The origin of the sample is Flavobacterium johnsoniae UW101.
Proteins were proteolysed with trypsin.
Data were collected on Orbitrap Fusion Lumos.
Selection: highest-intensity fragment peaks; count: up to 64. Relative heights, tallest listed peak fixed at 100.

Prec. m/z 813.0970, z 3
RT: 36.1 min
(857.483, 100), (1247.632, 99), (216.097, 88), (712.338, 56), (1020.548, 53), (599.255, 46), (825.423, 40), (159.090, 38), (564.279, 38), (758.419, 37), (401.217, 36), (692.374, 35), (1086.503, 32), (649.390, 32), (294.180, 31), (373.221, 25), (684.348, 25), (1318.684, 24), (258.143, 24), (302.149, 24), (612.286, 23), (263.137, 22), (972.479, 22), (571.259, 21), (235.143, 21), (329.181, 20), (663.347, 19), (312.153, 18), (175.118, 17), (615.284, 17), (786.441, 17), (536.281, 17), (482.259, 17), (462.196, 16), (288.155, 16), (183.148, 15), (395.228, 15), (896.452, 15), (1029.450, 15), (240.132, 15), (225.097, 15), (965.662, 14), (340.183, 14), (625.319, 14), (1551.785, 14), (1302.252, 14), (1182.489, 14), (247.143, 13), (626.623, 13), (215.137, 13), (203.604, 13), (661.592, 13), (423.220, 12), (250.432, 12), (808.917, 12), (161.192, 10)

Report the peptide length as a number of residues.
Residues: 21.

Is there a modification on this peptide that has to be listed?
No.

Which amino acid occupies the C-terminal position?
That is lysine (K).

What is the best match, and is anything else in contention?
TNLKPGFVYVAPSNYHLLFEK
Estimated probability: 99%
Other possibilities: -

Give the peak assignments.
b8 (857.483), y10 (1247.632), b2 (216.097), PSNYHL internal (712.338), b9 (1020.548), PSNYH internal (599.255), PGFVY internal (564.279), b7 (758.419), PGFV internal (401.217), y5 (649.390), y11 (1318.684), y2-H2O (258.143), PGF internal (302.149), b3 (329.181), PGFVYV internal (663.347), b3-NH3 (312.153), y6 (786.441), PSNY internal (462.196), y3-NH3(2+) (203.604), y3 (423.220)